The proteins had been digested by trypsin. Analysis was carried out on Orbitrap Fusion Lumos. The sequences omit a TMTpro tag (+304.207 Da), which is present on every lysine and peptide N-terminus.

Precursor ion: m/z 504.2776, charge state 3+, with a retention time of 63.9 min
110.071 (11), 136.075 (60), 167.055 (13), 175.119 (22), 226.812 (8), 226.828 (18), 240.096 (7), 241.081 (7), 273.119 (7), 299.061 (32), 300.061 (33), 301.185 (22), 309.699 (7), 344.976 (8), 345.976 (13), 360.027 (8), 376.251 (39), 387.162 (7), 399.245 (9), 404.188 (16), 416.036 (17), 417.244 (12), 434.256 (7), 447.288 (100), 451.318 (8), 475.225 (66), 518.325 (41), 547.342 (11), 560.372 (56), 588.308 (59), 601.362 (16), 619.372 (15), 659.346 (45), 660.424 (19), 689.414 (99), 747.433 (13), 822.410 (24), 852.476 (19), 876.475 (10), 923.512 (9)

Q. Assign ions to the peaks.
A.
447.288,b2
689.414,b4
475.225,y4
136.075,Y immonium
588.308,y5
560.372,b3
659.346,y6
376.251,b1
822.410,y7
175.119,y1
852.476,b5
404.188,y3
923.512,b6
273.119,y2-NH3
387.162,y3-NH3

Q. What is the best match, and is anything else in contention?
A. AAIEYAIANDR (prob. 99%)

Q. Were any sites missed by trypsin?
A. No.

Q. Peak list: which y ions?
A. y1, y3, y4, y5, y6 and y7.